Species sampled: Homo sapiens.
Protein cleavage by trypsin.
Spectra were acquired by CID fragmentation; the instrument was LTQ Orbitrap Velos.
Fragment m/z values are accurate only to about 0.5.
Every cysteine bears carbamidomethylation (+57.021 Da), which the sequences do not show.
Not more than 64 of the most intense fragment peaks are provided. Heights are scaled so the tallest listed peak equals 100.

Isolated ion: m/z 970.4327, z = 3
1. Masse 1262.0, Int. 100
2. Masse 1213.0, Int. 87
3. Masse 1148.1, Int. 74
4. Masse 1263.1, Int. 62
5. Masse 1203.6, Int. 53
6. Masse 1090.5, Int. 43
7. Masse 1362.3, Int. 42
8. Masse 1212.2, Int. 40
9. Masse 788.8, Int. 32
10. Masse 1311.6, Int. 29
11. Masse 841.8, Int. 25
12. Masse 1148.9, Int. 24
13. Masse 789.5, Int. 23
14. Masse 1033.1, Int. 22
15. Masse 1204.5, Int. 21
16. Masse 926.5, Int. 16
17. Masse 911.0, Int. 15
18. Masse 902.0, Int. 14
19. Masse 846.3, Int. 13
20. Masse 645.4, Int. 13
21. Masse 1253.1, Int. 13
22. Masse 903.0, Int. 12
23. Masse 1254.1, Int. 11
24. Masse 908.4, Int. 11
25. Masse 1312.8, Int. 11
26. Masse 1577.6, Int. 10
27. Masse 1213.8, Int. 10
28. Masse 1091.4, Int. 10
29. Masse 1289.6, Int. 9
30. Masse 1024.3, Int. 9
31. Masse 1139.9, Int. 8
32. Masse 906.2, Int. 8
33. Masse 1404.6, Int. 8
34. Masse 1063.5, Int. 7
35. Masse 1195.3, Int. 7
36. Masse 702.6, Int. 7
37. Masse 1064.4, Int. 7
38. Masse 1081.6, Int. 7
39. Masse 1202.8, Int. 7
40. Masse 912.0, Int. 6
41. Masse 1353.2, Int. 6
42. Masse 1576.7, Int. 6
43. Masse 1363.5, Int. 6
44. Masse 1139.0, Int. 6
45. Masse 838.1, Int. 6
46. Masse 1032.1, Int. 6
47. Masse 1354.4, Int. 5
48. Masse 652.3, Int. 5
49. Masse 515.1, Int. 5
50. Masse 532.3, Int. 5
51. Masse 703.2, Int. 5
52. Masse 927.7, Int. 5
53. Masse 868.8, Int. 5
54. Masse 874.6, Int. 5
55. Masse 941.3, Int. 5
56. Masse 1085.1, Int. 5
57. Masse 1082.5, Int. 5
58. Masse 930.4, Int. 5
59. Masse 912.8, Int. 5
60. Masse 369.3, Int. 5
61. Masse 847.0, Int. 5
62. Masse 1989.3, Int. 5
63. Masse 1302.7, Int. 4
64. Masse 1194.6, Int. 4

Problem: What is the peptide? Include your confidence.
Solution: SVTVVEDDEDEDGDDLLHHHHVSGSR(+10)
Estimated probability: 99%

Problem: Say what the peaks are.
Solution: 515.1 y5 | 652.3 y6 | 789.5 y7 | 926.5 y8 | 1063.5 y9 | 532.3 y9^2+ | 1289.6 y11 | 645.4 y11^2+ | 1404.6 y12 | 1576.7 y14 | 788.8 y14^2+ | 846.3 y15^2+ | 911.0 y16^2+ | 1033.1 y18^2+ | 1090.5 y19^2+ | 1148.1 y20^2+ | 1213.0 y21^2+ | 1262.0 y22^2+ | 841.8 y22^3+ | 1311.6 y23^2+ | 1362.3 y24^2+ | 902.0 y16-H2O^2+ | 1081.6 y19-H2O^2+ | 1139.0 y20-H2O^2+ | 1203.6 y21-H2O^2+ | 1253.1 y22-H2O^2+ | 1302.7 y23-H2O^2+ | 1353.2 y24-H2O^2+ | 369.3 b4-H2O | 908.4 y8-H2O or y24^3+ | 1024.3 y18-H2O^2+ or y18-NH3^2+